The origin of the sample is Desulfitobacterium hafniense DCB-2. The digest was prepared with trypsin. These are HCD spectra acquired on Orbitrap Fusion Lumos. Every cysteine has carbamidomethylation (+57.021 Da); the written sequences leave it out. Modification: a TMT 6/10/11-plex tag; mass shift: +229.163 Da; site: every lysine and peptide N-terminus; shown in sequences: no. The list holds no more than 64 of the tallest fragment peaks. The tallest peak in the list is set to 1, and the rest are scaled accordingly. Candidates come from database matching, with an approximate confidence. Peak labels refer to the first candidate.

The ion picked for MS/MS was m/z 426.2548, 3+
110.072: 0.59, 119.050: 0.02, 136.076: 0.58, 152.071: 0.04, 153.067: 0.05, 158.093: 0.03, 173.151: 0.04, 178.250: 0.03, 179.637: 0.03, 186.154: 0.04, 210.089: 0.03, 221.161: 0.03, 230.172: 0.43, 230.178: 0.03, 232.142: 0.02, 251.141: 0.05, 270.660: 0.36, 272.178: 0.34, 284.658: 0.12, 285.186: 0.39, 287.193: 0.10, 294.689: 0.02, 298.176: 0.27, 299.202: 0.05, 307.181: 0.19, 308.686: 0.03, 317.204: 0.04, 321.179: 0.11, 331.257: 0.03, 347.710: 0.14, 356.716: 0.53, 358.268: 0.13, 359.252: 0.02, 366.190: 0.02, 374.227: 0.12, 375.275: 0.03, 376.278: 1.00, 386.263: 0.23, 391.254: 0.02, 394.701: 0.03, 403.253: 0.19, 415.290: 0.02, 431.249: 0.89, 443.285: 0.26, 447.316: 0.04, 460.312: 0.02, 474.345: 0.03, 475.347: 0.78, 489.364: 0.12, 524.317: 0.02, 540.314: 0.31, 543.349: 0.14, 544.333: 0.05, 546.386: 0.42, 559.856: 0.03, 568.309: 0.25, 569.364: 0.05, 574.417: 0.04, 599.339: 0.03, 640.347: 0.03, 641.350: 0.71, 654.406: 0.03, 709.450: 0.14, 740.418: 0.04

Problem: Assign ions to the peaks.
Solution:
376.28,y1
489.36,y2
546.39,y3
709.45,y4
317.20,b1
374.23,b2
431.25,b3
568.31,b4
284.66,b4 2+
366.19,b5 2+
394.70,b6 2+
358.27,y1-H2O
359.25,y1-NH3
403.25,a3
540.31,a4
110.07,immonium H
136.08,immonium Y
230.17,tag ion

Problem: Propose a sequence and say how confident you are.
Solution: SGGHYGIK, probability 99%

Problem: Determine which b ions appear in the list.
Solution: b1, b2, b3, b4, b5 and b6.

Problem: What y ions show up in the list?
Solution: y1, y2, y3 and y4.